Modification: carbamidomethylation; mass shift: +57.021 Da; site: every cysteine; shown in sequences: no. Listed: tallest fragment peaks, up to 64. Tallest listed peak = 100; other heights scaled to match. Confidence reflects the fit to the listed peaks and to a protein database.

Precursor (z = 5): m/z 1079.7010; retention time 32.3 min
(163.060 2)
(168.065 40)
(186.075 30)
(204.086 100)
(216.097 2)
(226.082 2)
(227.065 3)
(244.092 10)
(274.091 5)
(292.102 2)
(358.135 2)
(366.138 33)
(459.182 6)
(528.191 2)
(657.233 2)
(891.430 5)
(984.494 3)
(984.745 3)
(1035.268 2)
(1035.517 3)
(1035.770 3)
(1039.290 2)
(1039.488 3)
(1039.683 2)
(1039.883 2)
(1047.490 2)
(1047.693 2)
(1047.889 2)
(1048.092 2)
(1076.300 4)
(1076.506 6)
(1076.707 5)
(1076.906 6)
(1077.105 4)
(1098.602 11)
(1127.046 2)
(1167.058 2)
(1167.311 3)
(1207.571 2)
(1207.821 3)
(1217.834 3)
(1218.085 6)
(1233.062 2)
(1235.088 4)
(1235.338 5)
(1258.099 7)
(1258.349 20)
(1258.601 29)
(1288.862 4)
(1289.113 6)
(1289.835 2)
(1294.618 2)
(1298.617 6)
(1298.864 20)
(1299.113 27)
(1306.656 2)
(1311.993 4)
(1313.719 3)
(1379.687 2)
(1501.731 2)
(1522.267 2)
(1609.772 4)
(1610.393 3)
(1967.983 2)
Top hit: unidentified

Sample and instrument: Peptides were generated by digestion with trypsin. Fragmentation was done with HCD.